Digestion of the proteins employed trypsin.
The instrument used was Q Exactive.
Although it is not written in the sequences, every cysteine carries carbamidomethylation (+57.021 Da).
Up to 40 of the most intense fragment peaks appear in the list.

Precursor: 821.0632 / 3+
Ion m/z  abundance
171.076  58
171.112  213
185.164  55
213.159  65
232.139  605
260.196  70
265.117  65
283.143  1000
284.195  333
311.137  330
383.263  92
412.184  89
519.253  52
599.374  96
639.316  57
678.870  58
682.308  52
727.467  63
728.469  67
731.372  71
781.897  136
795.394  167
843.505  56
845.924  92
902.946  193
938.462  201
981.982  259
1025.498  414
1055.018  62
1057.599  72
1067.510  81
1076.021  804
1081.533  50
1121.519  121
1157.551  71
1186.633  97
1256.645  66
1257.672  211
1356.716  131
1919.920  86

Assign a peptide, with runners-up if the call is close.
{"FYTSSANQTALRPNDLYATDGR": "confident, 99%"}

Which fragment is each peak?
283.143 = a2; 1076.021 = y20^2+; 232.139 = y2; 1025.498 = y19^2+; 311.137 = b2; 981.982 = y18^2+; 938.462 = y17^2+; 902.946 = y16^2+; 795.394 = y7; 781.897 = y14^2+; 1121.519 = y10; 845.924 = y15^2+; 412.184 = b3; 1067.510 = y20-17^2+; 731.372 = y13^2+; 1157.551 = y21^2+; 265.117 = int(YT); 639.316 = y11^2+; 519.253 = y5; 682.308 = y6

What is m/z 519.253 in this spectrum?
The peak at m/z 519.253 belongs to y5, i.e. the last 5 residues (ATDGR), charge 1+.

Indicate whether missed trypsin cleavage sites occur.
The peptide contains none.